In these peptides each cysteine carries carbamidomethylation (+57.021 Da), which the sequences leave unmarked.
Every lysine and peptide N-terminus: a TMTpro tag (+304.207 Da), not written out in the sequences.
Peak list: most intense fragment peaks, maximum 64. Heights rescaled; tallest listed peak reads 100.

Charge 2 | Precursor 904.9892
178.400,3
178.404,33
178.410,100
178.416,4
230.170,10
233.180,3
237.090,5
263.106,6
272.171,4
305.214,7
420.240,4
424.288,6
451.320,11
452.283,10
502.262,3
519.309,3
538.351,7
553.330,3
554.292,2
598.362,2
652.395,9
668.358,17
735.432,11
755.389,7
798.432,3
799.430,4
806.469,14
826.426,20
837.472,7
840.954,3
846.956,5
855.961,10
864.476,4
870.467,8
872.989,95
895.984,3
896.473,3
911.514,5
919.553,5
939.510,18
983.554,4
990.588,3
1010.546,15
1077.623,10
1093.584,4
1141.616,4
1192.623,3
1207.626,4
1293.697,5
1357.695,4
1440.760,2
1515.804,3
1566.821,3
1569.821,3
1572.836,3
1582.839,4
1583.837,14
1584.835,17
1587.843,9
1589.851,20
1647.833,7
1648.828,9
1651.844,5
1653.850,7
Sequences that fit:
1. FTDSAIAM[Oxidation]NSK (firm, 99%)
Modified residues: oxidation on M8
Elemental formula: C66[13C]14H131N15[15N]4O25S
Theoretical neutral mass: 1807.9635 Da
Intensity explained: 50%
Backbone bonds with an ion: 10 of 10
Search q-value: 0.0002
Protein's organism: Homo sapiens
Order not shown by the fragments: none
Fragment ions: y(1) 451.320; y(2) 538.351; y(3) 652.395; y(4) 799.430; y(5) 870.467; y(6) 983.554; y(8) 1141.616; y(10) 1357.695; b(1) 452.283; b(2) 553.330; b(3) 668.358; b(4) 755.389; b(5) 826.426; b(6) 939.510; b(7) 1010.546; y(4)-CH4SO 735.432; y(5)-CH4SO 806.469; y(6)-CH4SO 919.553; y(7)-CH4SO 990.588; y(8)-CH4SO 1077.623; y(10)-CH4SO 1293.697; b(8)-CH4SO 1093.584; b(9)-CH4SO 1207.626; a(1) 424.288; a(5) 798.432; a(6) 911.514; precursor-CH4SO^2 872.989; precursor-H2O^2 895.984; precursor-NH3^2 896.473; whole tag 305.214

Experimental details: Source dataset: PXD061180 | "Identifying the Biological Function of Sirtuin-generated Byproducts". Source species: Homo sapiens. Digestion: trypsin. The peptide ions were fragmented by HCD; the mass spectrometer was Orbitrap Fusion Lumos.